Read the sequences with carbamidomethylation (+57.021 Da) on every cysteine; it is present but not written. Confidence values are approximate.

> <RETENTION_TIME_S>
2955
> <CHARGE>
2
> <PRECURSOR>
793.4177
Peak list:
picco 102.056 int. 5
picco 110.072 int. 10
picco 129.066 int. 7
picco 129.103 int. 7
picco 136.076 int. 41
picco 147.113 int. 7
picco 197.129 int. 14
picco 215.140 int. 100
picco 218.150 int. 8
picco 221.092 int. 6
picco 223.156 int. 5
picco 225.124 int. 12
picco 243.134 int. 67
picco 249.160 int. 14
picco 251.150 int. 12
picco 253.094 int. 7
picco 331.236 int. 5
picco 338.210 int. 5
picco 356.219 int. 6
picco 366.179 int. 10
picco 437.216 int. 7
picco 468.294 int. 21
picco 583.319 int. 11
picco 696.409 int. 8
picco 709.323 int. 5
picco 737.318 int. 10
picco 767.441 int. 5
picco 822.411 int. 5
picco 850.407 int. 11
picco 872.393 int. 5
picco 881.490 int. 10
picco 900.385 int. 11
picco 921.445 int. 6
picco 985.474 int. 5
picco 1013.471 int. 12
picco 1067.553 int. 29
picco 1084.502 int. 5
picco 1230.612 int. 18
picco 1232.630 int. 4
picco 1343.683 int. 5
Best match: EIIYGENALDHLAK
Conf.: high, 99%
Modifications: none
Formula: C71H112N18O23
Theoretical neutral mass: 1584.8148 Da
Error: +3.8 ppm
Share of listed intensity explained: 79%
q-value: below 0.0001
Measured neutral mass: 1584.821 Da
Order not fixed by the main ion series: E1-I2, G5-E6
Peak identities:
  102.06 a1
  110.07 H immonium
  129.10 y1-H2O
  136.08 Y immonium
  147.11 y1
  215.14 a2
  218.15 y2
  221.09 int YG
  223.16 int HL-CO
  225.12 b2-H2O
  243.13 b2
  251.15 int HL
  253.09 int DH
  331.24 y3
  338.21 b3-H2O
  356.22 b3
  366.18 int LDH
  437.22 int ALDH
  468.29 y4
  583.32 y5
  696.41 y6
  767.44 y7
  881.49 y8
  1067.55 y10
  1230.61 y11
  1343.68 y12

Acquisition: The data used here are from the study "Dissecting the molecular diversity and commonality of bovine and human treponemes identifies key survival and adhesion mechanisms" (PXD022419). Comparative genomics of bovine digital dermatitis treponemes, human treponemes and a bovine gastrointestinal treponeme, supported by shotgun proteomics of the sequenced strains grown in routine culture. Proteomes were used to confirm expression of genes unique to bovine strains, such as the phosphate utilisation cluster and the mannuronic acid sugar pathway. Conditions of this sample: material: cell pellet. Enzyme: trypsin. The mass spectrometer was Q Exactive.